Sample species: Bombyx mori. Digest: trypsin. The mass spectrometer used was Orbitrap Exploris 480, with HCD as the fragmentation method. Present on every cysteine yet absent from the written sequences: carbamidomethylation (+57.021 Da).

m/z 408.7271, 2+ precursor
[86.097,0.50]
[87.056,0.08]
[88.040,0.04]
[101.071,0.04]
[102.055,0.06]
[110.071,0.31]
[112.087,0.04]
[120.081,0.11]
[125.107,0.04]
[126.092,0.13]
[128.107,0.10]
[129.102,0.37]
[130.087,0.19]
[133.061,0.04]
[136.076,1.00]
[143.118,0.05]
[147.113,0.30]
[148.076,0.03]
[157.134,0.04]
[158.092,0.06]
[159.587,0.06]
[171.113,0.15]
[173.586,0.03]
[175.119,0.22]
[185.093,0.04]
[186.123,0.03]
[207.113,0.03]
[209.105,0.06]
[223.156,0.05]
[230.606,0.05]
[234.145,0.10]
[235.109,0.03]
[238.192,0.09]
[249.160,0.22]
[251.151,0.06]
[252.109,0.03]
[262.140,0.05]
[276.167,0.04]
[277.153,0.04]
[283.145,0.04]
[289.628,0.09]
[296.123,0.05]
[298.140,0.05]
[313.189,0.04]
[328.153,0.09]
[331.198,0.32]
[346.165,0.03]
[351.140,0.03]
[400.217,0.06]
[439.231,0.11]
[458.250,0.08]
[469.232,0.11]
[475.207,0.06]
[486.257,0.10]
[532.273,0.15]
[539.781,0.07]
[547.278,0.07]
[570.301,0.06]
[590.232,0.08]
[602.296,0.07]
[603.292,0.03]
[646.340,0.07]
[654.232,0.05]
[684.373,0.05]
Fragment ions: imm. D = 88.040, y1-H2O = 129.102, y1-NH3 = 130.087, a1 = 143.118, y1 = 147.113, b1 = 171.113, y2 = 234.145, y3-H2O = 313.189, y3 = 331.198, precursor-NH3^2 = 400.217, b4-NH3 = 469.232, b4 = 486.257, y5 = 547.278, y6 = 646.340
Top candidate: [Acetyl]-KVTDPSK (good)
Modified residues: acetylation on the N-terminus; Molecular formula: C35H61N9O13; Bonds covered: 5 of 6; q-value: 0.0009; Residues the ladder does not order: T3-D4